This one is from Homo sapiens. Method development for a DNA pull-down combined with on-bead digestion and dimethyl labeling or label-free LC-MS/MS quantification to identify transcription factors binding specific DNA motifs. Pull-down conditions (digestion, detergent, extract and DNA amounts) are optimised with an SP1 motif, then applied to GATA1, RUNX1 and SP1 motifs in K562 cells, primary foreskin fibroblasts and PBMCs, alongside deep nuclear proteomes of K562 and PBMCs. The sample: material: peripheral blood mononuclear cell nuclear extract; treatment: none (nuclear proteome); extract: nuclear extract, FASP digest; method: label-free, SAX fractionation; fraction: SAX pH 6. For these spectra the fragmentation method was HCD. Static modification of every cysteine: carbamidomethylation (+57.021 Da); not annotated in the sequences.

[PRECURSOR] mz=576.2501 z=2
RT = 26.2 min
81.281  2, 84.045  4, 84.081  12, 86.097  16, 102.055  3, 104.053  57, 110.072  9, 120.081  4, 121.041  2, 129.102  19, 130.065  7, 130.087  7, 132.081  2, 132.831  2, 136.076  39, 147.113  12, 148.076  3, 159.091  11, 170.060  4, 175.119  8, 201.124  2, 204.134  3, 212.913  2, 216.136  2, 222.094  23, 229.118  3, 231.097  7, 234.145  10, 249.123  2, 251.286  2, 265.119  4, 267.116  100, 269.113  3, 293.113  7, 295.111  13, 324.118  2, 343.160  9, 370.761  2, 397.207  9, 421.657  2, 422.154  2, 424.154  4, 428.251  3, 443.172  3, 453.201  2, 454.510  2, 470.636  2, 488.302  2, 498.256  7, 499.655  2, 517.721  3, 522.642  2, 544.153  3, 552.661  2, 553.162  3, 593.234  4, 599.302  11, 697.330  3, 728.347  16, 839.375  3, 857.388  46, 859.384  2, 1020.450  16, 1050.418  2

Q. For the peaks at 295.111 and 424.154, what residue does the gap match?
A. Between the peaks lies a gap of 129.043, matching glutamate (E), for which the residue mass is 129.043.

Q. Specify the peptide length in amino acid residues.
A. 9 residues.

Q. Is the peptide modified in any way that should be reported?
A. No, nothing to report.

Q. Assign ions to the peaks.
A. {"y1 +K": 147.113, "y2 +S": 234.145, "y3 +Y": 397.207, "y4 +T": 498.256, "y5 +T": 599.302, "y6 +E": 728.347, "y7 +E": 857.388, "y8 +Y": 1020.450, "b2 +MY": 295.111, "b3 +E": 424.154, "y1-H2O": 129.102, "y1-NH3": 130.087, "y2-H2O": 216.136, "y7-H2O": 839.375, "a2": 267.116, "int. ET": 231.097, "int. TY": 265.119, "int. YE": 293.113, "int. YEE": 422.154, "int. TTYS": 453.201, "E-H2O immonium": 84.045, "K-NH3 immonium": 84.081, "E immonium": 102.055, "M immonium": 104.053, "Y immonium": 136.076}

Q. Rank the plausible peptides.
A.
  MYEETTYSK (almost certain)

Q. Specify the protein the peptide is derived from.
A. DNA mismatch repair protein Msh6 (MSH6, P52701), residues 844 to 852.

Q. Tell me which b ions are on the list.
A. b2 and b3.

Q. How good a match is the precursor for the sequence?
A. Theoretical m/z 576.2499; mass error +0.4 ppm.